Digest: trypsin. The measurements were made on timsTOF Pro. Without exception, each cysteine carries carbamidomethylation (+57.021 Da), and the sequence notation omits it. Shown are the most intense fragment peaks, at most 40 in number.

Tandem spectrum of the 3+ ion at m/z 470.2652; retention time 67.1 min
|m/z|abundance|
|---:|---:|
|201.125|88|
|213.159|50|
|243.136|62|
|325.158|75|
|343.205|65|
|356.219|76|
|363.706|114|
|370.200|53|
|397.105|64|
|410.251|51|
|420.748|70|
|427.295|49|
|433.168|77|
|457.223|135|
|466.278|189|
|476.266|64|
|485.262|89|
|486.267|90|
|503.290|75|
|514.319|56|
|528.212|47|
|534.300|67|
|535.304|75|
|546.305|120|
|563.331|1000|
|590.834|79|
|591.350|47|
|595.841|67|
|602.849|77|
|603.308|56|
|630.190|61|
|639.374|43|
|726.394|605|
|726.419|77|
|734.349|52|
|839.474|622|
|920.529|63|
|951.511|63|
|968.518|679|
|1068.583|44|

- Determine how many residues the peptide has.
  11 residues in total.

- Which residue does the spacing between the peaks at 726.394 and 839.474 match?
  For a gap of 113.080, the match is leucine or isoleucine (L/I), with residue mass 113.084.

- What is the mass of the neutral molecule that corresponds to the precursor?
  Using (m/z − 1.00728) × 3, the mass is 1407.774 Da.

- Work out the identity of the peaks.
  201.125 [a2]; 213.159 [internal LV]; 243.136 [internal EL]; 363.706 [y5(2+)]; 466.278 [y3]; 534.300 [y8(2+)]; 546.305 [y4-NH3]; 563.331 [y4]; 590.834 [y9(2+)]; 726.394 [y5]; 839.474 [y6]; 951.511 [y7-NH3]; 968.518 [y7]

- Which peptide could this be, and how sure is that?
  LDLVELYPYKR (confidence 99%)

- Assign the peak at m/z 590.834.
  Peak m/z 590.834 -> y9(2+): the last 9 residues (LVELYPYKR), charge 2+.

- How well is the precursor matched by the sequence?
  m/z calculated: 470.2660. Resulting error: -1.7 ppm.

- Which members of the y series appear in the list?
  y3, y4, y5, y6, y7, y8 and y9.